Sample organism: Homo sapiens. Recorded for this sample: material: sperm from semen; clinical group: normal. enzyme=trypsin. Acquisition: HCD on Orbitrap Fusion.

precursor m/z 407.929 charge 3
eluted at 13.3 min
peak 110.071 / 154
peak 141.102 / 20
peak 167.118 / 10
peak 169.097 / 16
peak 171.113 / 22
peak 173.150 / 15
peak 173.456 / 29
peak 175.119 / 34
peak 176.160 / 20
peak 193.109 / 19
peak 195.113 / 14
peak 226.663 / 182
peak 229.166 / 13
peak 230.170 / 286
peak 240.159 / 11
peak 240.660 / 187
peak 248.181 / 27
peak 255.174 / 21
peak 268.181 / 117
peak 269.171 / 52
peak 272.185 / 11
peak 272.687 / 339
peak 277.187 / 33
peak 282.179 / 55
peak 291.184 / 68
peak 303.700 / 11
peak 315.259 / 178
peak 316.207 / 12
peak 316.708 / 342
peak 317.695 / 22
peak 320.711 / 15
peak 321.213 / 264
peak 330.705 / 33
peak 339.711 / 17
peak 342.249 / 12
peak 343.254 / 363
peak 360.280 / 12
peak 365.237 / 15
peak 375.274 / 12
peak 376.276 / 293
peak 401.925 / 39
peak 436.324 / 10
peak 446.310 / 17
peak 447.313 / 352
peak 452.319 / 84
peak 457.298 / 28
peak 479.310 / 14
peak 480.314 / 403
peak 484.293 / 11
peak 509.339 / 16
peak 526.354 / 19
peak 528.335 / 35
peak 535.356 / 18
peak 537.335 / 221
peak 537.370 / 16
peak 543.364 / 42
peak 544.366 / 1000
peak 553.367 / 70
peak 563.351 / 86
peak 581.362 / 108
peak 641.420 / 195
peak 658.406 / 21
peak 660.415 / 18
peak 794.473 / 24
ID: [+229.1629]-IHTPPAK[+229.1629] - 99%
Modifications: a TMT 6/10/11-plex tag on the N-terminus and a TMT 6/10/11-plex tag on K7; Chemical formula: C51[13C]8H98N12[15N]2O13; Calculated mass: 1220.7647 Da; Intensity explained: 75%; Measured neutral mass: 1220.765 Da; Order not shown by the fragments: none
Marked peaks: H immonium (110.07), PA-CO internal (141.10), PP-CO internal (167.12), PA internal (169.10), PP internal (195.11), whole tag (230.17), b2++ (240.66), y3++ (272.69), b3-H2O++ (282.18), b3++ (291.18), a1 (315.26), y4++ (321.21), b4-H2O++ (330.71), b4++ (339.71), b1 (343.25), y1 (376.28), prec-H2O+++ (401.93), y2 (447.31), a2 (452.32), b2 (480.31), y3-H2O (526.35), y3 (544.37), a3 (553.37), b3-H2O (563.35), b3 (581.36), y4 (641.42)